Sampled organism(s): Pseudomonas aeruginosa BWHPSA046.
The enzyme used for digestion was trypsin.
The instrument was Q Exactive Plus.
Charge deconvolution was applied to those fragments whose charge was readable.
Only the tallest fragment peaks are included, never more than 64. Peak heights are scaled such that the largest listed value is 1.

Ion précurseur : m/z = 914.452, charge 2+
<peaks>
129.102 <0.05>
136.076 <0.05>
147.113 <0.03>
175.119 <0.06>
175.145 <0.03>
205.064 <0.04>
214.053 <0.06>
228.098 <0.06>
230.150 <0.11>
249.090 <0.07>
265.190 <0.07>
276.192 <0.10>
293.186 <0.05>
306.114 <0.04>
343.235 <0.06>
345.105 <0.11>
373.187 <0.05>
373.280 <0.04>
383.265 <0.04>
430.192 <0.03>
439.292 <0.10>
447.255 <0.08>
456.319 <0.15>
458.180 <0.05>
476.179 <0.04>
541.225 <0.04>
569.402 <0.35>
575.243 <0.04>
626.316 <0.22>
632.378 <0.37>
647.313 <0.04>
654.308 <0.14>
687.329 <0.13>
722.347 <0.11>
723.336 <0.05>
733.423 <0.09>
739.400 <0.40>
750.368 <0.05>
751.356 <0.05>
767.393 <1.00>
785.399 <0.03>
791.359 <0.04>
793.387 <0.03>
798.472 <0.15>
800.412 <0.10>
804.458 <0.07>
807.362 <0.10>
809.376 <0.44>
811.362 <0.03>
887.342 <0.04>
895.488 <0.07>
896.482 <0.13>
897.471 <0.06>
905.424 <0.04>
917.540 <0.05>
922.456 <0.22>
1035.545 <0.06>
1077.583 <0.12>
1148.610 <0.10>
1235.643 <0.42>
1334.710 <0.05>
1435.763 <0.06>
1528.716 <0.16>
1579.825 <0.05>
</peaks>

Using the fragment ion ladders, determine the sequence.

Precursor m/z = 914.452, charge = 2+, neutral mass = 1826.889 Da.

y series, read from the C-terminus, starting from water plus a proton (19.018):
y1 147.113: +128.095 = K
y 632.378: +485.265 = an unread stretch
y 733.423: +101.045 = T
y 804.458: +71.035 = A
y 917.540: +113.082 = L/I
y 1077.583: +160.043 = C(+57.02)
y 1148.610: +71.027 = A
y 1235.643: +87.033 = S
y 1334.710: +99.067 = V
y 1435.763: +101.053 = T
y 1579.825: +144.062 = a mass that would fit G + S
Last y ion to MH+: 248.07 = a mass that would fit M(+15.99) + T

b series, read from the N-terminus, starting from a proton (1.007):
b2 249.090: +248.083 = a mass that would fit M(+15.99) + T
b3 306.114: +57.024 = G

Between the cleavages of b 306.114 and y 1435.763, by the precursor mass: 87.03 = S

These steps get as far as {248.083}GSTVSAC[Carbamidomethyl]LAT{485.265}K, leaving the gaps open. L is written for L/I.

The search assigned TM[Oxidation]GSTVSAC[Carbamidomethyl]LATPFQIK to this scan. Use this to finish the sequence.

248.083 = TM[Oxidation] (calculated 248.083)
485.265 = PFQI (calculated 485.264)
The whole peptide comes to 1826.891 Da, against 1826.889 measured.

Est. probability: 99%
Annotated peaks: 147.113: y1 | 632.378: y5 | 733.423: y6 | 804.458: y7 | 917.540: y8 | 1077.583: y9 | 1148.610: y10 | 1235.643: y11 | 1334.710: y12 | 1435.763: y13 | 1579.825: y15 | 249.090: b2 | 306.114: b3 | 129.102: y1-H2O | 430.192: b5-CH4SO | 476.179: b5-H2O | 575.243: b6-H2O | 687.329: b8-CH4SO | 373.187: internal PFQ